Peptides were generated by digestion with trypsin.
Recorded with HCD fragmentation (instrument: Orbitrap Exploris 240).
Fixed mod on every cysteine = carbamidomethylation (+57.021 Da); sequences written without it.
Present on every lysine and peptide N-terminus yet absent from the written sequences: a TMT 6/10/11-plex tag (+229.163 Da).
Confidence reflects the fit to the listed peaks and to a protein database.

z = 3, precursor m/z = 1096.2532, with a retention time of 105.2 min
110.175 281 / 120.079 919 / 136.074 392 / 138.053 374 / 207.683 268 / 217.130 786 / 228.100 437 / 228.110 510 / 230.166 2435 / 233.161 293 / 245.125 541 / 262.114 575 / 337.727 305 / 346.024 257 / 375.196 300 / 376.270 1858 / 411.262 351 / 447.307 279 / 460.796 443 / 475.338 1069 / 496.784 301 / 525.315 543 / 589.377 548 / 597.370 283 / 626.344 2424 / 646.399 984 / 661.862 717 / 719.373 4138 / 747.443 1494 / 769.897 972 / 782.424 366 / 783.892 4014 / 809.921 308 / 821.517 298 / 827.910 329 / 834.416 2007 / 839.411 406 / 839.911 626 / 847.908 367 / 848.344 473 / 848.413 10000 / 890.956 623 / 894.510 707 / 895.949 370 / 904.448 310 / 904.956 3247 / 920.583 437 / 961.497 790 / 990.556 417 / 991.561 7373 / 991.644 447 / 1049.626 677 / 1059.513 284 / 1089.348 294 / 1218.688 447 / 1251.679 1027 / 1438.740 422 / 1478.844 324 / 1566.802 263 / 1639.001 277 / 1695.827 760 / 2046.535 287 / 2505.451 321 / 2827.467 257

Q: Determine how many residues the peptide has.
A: 23 residues.

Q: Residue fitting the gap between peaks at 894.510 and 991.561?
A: Measured gap 97.051 versus residue mass 97.053: a match to proline (P).

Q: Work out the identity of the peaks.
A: b11++ = 848.41 | y7 = 991.56 | b9++ = 719.37 | b10++ = 783.89 | b12++ = 904.96 | intact tag = 230.17 | b7++ = 626.34 | y1 = 376.27 | y5 = 747.44 | y2 = 475.34 | b7 = 1251.68 | y4 = 646.40 | immonium F = 120.08 | b13++ = 961.50 | internal-PF-CO = 217.13 | b11 = 1695.83 | b8++ = 661.86 | y6 = 894.51 | b5 = 1049.63 | b11-H2O++ isotope = 839.91 | internal-FN = 262.11 | y3 = 589.38 | b5++ = 525.32 | internal-PF = 245.13 | y9 = 1218.69 | b4++ = 460.80 | b4 = 920.58 | b11-H2O++ = 839.41 | b12-H2O++ = 895.95 | b3++ = 411.26 | y11 = 1478.84 | b2++ = 337.73 | internal-LFN = 375.20 | b3 = 821.52

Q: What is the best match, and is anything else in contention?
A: SKFVESDADEELLFNIPFTGNVK [99%]

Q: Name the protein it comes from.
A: PITH domain-containing protein 1 (Pithd1, Q8BWR2), residues 65 to 87.

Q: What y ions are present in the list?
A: y1, y2, y3, y4, y5, y6, y7, y9 and y11.

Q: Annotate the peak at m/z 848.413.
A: m/z 848.413 is b11++: the first 11 residues (SKFVESDADEE), charge 2+.

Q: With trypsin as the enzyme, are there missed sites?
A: Yes, 1; the enzyme did not cut after K2.